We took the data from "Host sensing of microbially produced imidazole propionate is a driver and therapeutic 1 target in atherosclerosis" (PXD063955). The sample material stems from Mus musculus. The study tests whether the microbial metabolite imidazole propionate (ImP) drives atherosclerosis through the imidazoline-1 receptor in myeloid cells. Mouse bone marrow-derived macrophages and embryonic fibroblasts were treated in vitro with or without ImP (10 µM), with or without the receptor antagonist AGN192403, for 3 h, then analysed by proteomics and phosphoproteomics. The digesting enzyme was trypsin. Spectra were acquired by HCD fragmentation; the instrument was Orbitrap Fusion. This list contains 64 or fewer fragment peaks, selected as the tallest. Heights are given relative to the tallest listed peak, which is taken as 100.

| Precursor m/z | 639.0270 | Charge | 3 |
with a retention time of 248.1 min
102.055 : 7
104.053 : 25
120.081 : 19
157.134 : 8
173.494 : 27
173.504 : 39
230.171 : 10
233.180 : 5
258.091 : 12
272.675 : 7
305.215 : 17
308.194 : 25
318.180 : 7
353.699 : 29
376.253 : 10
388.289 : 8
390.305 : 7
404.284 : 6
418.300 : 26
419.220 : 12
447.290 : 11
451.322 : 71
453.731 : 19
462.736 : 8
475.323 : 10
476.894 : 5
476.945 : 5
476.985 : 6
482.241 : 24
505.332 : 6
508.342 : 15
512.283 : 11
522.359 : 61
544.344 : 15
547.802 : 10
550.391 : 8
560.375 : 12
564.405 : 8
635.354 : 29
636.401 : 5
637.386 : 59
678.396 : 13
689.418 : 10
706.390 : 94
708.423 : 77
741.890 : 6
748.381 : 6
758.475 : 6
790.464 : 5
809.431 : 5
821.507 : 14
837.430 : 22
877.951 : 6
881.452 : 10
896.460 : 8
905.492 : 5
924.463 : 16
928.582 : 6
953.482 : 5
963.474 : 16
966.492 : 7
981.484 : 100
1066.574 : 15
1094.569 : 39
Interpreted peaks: 451.322: y1 +K(+304.21); 522.359: y2 +A; 637.386: y3 +D; 708.423: y4 +A; 821.507: y5 +I; 418.300: b1 +(+304.21)-I; 475.323: b2 +G; 635.354: b3 +C(+57.02); 706.390: b4 +A; 837.430: b5 +M; 924.463: b6 +S; 981.484: b7 +G; 1094.569: b8 +L; 505.332: y2-NH3; 963.474: b7-H2O; 390.305: a1; 678.396: a4; 809.431: a5; 1066.574: a8; 104.053: M immonium; 305.215: whole tag
Best hit: (+304.21)-IGC(+57.02)AMSGLIADAK(+304.21) 99%
Molecular formula: C70[13C]14H145N17[15N]4O24S2 | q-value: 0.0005 | Protein: Proteasome subunit alpha type-5 (Psma5, Q9Z2U1) | Protein positions: 74-86 | Observed mass: 1914.059 Da